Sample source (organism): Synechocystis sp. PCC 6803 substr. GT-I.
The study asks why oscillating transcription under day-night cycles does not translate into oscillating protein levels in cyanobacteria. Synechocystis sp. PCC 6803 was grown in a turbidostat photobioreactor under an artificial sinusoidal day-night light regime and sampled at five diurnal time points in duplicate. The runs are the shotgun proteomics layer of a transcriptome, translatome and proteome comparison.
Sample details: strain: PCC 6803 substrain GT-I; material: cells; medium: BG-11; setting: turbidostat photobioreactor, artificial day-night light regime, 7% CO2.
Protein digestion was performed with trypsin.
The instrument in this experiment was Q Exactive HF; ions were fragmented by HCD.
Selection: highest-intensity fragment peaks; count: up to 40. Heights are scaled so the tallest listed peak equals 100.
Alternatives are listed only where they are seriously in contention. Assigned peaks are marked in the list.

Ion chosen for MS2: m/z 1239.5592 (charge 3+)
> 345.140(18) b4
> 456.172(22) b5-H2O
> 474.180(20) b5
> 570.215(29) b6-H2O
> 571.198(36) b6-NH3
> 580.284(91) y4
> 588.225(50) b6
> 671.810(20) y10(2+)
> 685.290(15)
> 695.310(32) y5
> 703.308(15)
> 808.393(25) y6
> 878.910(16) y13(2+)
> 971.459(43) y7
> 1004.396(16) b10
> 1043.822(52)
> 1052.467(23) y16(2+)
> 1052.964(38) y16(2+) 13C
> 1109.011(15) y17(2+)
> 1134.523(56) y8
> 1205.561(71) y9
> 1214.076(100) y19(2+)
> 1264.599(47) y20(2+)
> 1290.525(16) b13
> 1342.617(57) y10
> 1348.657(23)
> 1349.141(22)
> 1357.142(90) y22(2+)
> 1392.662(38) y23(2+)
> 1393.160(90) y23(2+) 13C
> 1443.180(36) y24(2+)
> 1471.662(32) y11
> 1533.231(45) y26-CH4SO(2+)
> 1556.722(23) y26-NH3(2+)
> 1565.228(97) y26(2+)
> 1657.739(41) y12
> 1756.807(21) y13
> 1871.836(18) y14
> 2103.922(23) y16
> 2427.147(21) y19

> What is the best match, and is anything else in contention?
TGN[+0.9840]AENPM[+15.9949]TAGQTPLLTMDVWEHAYYLDYQNR (highly likely)

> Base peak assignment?
m/z 1214.076 is y19(2+): the last 19 residues (PLLTMDVWEHAYYLDYQNR), charge 2+.

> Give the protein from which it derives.
Superoxide dismutase [Fe] (sodB, P77968), residues 143 to 174.